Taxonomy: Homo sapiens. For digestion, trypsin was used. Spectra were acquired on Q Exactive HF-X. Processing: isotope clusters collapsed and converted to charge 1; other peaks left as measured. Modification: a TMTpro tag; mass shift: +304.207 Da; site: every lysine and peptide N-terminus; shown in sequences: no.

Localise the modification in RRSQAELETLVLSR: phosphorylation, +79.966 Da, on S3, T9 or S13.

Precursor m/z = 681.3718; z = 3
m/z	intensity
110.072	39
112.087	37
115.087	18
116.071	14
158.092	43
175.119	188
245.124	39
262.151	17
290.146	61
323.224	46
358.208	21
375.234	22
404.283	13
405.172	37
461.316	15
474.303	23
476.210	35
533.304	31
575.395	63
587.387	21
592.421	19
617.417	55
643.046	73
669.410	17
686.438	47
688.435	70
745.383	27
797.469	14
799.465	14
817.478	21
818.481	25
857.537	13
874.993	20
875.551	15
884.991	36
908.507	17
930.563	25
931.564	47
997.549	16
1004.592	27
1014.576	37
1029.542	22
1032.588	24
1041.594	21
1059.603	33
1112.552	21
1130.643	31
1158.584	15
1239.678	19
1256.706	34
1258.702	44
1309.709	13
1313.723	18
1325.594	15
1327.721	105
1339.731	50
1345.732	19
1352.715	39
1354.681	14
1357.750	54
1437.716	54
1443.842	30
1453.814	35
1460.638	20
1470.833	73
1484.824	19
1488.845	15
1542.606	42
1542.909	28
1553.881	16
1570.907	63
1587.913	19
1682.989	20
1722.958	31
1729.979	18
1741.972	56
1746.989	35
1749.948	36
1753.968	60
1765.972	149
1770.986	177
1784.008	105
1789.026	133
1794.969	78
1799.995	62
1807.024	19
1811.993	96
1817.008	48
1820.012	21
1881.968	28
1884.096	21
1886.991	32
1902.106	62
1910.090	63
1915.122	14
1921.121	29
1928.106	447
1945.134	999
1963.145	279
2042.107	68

With the modification at S3, the peptide reads RRS[Phospho]QAELETLVLSR. On the basis of y6 at 688.435, y9 at 1059.603 and y11 at 1258.702, the site that fits is S3, not T9. Ion evidence (y6 at 688.435, y9 at 1059.603 and y11 at 1258.702) fits S3, not S13.

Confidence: 99%
Explained peaks: 112.087 immonium R-NH3; 158.092 y1-NH3; 175.119 y1; 245.124 y2-NH3; 262.151 y2; 358.208 y3-NH3; 375.234 y3; 461.316 b1; 474.303 y4; 587.387 y5; 617.417 b2; 686.438 b3-H3PO4; 688.435 y6; 799.465 y7-H2O; 817.478 y7; 930.563 y8; 1014.576 b6-H3PO4; 1041.594 y9-H2O; 1059.603 y9; 1112.552 b6; 1130.643 y10; 1256.706 b8-H3PO4; 1258.702 y11; 1327.721 y12-H3PO4; 1354.681 b8; 1357.750 b9-H3PO4; 1437.716 b9-H2O; 1470.833 b10-H3PO4; 1682.989 b12-H3PO4; 2042.107 precursor